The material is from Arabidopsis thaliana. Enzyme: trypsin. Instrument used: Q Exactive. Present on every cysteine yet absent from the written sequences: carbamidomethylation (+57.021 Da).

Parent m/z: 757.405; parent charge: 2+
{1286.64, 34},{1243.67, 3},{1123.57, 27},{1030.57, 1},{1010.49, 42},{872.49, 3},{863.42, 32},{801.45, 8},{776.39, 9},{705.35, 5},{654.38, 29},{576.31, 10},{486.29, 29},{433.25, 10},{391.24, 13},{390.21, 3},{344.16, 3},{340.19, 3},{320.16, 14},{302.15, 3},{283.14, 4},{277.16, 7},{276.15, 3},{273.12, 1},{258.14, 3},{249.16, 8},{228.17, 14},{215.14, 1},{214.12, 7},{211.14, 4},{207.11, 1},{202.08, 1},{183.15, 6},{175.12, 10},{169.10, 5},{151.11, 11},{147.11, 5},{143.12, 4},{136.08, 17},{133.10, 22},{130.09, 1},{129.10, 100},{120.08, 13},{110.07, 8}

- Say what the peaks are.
  120.08 immonium F
136.08 immonium Y
175.12 y1
211.14 b2-NH3
228.17 b2
249.16 YL-CO internal
277.16 YL internal
390.21 y3
391.24 b3
576.31 y5
705.35 y6
776.39 y7
863.42 y8
1010.49 y9
1123.57 y10
1286.64 y11

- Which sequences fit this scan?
  VKYLFSAESVSQR
How sure: 99%

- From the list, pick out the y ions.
  y1, y3, y5, y6, y7, y8, y9, y10 and y11.

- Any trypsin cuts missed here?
  The count is 1, after K2.